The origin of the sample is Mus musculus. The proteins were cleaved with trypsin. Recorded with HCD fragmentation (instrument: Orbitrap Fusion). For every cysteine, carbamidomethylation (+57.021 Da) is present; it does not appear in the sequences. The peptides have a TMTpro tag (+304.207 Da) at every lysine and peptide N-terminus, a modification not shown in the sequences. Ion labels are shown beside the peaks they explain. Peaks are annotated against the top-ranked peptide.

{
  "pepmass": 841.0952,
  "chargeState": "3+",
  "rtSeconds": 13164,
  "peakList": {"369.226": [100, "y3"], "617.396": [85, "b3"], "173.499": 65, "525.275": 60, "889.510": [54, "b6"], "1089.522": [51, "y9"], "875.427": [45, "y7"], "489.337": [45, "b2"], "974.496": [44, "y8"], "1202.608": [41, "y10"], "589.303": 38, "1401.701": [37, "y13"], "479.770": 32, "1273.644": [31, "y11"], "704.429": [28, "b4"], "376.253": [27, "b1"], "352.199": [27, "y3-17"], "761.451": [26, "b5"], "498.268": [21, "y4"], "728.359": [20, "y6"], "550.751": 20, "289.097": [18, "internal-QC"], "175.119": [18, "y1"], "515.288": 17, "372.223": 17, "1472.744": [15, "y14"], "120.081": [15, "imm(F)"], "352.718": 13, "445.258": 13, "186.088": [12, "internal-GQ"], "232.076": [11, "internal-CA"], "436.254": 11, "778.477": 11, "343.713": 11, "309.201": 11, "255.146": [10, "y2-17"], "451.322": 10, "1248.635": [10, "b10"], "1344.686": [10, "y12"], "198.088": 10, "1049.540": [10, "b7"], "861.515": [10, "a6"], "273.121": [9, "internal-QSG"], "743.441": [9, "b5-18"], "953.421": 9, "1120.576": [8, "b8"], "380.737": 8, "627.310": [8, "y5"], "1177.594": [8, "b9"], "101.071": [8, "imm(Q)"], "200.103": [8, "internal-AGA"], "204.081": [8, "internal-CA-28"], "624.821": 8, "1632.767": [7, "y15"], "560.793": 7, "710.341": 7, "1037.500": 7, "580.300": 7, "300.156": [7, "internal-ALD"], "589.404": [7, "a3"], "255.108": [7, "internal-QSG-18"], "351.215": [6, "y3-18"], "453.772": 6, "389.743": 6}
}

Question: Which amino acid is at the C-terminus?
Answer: R (arginine).

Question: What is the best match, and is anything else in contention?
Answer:
  ALQSGQCAGAALDVFTEEPPR | confident